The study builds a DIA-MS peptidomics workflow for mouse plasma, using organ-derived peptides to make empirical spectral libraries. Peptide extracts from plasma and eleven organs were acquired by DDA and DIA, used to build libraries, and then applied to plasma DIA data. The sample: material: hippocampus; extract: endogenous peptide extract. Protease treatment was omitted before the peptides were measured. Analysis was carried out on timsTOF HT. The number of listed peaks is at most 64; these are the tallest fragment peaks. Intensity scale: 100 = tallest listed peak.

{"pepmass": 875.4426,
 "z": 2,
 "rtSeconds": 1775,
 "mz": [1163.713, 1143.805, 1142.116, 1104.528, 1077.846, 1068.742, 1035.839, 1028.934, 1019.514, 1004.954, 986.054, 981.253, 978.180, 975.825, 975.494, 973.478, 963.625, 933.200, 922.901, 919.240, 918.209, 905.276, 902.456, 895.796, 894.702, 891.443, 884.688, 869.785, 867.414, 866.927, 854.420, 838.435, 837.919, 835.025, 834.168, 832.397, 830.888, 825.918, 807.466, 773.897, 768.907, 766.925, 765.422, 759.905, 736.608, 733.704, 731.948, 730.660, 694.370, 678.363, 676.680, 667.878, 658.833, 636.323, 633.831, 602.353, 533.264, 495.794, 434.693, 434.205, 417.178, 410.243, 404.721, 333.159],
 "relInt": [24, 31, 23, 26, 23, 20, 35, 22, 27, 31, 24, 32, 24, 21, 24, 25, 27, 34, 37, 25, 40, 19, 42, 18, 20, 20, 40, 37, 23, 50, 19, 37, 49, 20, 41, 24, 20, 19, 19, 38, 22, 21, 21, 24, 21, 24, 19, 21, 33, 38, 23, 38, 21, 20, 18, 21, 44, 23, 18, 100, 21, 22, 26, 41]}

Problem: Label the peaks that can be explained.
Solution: {"y7": 902.456, "y8 +A": 973.478, "y9 +M": 1104.528, "y11^2+ +VL": 658.833, "y12^2+ +A": 694.370, "b4": 434.205, "b5 +V": 533.264, "b13^2+": 773.897, "b14^2+ +Q": 837.919, "b4-17": 417.178, "p-17^2+": 866.927, "int(NFA)": 333.159}

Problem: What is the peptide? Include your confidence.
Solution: TNFAVLMAHREIYQG - 99%

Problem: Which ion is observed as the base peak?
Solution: The peak at m/z 434.205 is assigned to b4, which represents the first 4 residues (TNFA), charge 1+.